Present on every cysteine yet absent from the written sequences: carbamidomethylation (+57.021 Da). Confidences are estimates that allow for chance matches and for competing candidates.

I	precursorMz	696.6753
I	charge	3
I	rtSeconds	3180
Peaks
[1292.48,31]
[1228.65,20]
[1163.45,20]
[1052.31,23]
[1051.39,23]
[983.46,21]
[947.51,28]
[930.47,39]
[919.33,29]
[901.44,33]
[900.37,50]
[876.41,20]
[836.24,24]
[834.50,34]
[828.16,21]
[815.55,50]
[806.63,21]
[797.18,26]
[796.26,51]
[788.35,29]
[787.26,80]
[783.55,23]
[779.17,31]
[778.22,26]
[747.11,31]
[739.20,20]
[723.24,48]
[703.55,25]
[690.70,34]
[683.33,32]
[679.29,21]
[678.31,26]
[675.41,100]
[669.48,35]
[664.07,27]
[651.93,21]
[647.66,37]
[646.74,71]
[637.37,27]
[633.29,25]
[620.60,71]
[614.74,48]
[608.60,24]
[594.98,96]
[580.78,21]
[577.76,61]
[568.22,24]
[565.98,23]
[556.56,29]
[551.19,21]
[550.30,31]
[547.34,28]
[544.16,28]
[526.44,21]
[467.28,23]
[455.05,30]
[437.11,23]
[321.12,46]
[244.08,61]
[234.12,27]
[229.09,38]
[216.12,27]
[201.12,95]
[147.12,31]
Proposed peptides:
#1 DIETHSIPTGHIGM(ox)YVSSK (0.99)
Molecular formula: C90H142N24O31S
Error: +2.3 ppm
Organism: Filifactor alocis
Neutral mass: 2087.004 Da
Identified fragments:
594.98  b11²⁺
201.12  a2
787.26  y7
620.60  y17³⁺
646.74  y12²⁺
577.76  y16³⁺
796.26  b7
900.37  y8
815.55  y15²⁺
321.12  y3
930.47  y17²⁺
229.09  b2
690.70  prec-H2O³⁺
901.44  y8 13C
683.33  b6
747.11  y14²⁺
147.12  y1
1292.48  y12
788.35  y7 13C
544.16  y15³⁺
234.12  y2
216.12  y2-H2O
797.18  b7 13C
778.22  b7-H2O
703.55  y13²⁺
568.22  a5
1051.39  b10
526.44  b10²⁺

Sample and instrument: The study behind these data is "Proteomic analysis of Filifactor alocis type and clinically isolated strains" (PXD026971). Derived from Filifactor alocis. The sample: material: cells; medium: fastidious anaerobe agar; time: 3 days; extract: tryptic digest (PreOmics iST). Digestion: trypsin. Spectra from Orbitrap Fusion, fragmentation method HCD. MS2 resolution: low (0.5 m/z tolerance).